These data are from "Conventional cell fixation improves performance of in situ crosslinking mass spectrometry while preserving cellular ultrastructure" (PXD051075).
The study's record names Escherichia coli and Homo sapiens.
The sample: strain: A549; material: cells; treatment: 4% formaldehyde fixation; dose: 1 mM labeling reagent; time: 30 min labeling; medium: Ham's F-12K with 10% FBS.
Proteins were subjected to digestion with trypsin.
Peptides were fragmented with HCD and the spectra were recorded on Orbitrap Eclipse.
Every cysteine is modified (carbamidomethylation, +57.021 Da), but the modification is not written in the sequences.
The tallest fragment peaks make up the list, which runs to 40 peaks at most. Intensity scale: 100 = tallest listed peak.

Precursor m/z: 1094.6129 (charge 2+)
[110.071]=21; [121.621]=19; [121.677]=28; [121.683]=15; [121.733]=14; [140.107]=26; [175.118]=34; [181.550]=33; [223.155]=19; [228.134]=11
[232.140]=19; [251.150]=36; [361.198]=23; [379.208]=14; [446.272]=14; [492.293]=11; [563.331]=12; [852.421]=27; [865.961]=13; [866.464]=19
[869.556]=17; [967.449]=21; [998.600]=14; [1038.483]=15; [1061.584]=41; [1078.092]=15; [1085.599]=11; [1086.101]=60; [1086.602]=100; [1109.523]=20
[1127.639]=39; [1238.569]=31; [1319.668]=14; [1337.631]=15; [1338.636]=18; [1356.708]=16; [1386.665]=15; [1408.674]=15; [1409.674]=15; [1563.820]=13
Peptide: HLQLAIRNDEELNK(+56.03)LLGR
ID confidence: strong
PTMs: propionylation on K14 | Intensity explained: 60% | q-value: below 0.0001
Ions assigned:
- Imm-H, 110.071
- y1, 175.118
- a2, 223.155
- int. LN, 228.134
- y2, 232.140
- b2, 251.150
- b3-H2O, 361.198
- b3, 379.208
- b4, 492.293
- b5, 563.331
- b14^2, 865.961
- b14^2 13C, 866.464
- y7, 869.556
- y8, 998.600
- b9, 1061.584
- precursor-H2O^2, 1085.599
- precursor-NH3^2, 1086.101
- precursor-NH3^2 13C, 1086.602
- y9, 1127.639
- b11, 1319.668
- y11, 1356.708